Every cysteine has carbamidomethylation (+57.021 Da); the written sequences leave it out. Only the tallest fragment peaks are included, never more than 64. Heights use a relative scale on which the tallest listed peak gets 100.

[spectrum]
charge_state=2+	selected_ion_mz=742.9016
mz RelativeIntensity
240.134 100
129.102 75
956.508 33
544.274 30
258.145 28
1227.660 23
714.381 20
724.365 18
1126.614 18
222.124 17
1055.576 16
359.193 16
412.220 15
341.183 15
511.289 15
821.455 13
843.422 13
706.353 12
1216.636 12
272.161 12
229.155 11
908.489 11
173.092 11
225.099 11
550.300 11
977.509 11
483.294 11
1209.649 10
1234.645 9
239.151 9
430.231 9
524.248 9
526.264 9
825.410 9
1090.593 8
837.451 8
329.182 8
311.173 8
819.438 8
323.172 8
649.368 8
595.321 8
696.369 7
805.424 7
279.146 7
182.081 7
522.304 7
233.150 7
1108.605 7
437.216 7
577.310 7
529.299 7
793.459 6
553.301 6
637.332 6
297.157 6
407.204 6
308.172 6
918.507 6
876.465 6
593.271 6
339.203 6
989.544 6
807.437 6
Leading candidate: EKTAVIEGLHSSLT - confident
PTMs: none | Chemical formula: C64H109N17O23 | Error: +0.3 ppm | Bonds covered: 8 of 13 | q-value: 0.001 | Protein's organism: Caenorhabditis elegans | Precursor neutral mass: 1483.789 Da | Cleavage: one end was not made by the enzyme
Fragment annotation: 233.150 [y_2]; 544.274 [y_5]; 714.381 [y_7]; 843.422 [y_8]; 956.508 [y_9]; 1055.576 [y_10]; 1126.614 [y_11]; 1227.660 [y_12]; 258.145 [b_2]; 359.193 [b_3]; 430.231 [b_4]; 529.299 [b_5]; 526.264 [y_5-H2O]; 696.369 [y_7-H2O]; 825.410 [y_8-H2O]; 1108.605 [y_11-H2O]; 1209.649 [y_12-H2O]; 240.134 [b_2-H2O]; 341.183 [b_3-H2O]; 412.220 [b_4-H2O]; 511.289 [b_5-H2O]; 1234.645 [b_12-H2O]; 173.092 [int(TA)]; 225.099 [int(HS)]; 272.161 [int(TAV)]; 308.172 [int(GLH)]; 437.216 [int(EGLH)]

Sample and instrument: The sample was taken from Caenorhabditis elegans. Sample details: strain: syp-4::ha(ie29); gfp::cosa-1(meIs8); genotype: HA-tagged SYP-4, GFP-tagged COSA-1; material: meiotic nuclei from germline; time: young adult (48 hours after L1); medium: peptone-enriched nematode growth medium with E. coli OP50; treatment: bait: anti-HA antibody (SYP-4::HA); extract: anti-HA immunoprecipitation, in-gel digestion. Proteins were cut into peptides with chymotrypsin.